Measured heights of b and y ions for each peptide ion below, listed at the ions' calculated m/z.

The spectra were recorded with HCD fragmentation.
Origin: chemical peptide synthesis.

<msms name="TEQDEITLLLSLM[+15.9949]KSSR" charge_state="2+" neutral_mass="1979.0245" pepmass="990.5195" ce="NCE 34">
<mass_to_charge>175.119 231.098 262.151 349.183 359.156 474.183 477.278 603.226 624.313 716.310 737.397 811.445 817.357 824.429 875.474 930.441 937.514 1043.526 1050.598 1163.682 1264.729 1377.813 1506.856 1621.883</mass_to_charge>
<relInt>302 623 113 302 321 528 245 660 226 170 245 94 189 887 94 113 887 113 830 528 1000 453 113 113</relInt>
<ion>"y1" "b2" "y2" "y3" "b3" "b4" "y4" "b5" "y5" "b6" "y6" "y14^2" "b7" "y7" "y15^2" "b8" "y8" "b9" "y9" "y10" "y11" "y12" "y13" "y14"</ion>
</msms>

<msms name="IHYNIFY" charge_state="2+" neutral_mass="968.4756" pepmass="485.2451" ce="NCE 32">
<mass_to_charge>182.081 251.150 329.150 414.214 528.257 641.341 788.409</mass_to_charge>
<relInt>860 510 170 290 1000 650 80</relInt>
<ion>"y1" "b2" "y2" "b3" "b4" "b5" "b6"</ion>
</msms>

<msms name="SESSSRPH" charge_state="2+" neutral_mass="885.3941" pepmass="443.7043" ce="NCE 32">
<mass_to_charge>156.077 217.082 253.130 292.151 304.114 335.667 496.263 583.295 670.327 799.369</mass_to_charge>
<relInt>100 350 110 40 50 70 130 280 1000 40</relInt>
<ion>"y1" "b2" "y2" "y5^2" "b3" "y6^2" "y4" "y5" "y6" "y7"</ion>
</msms>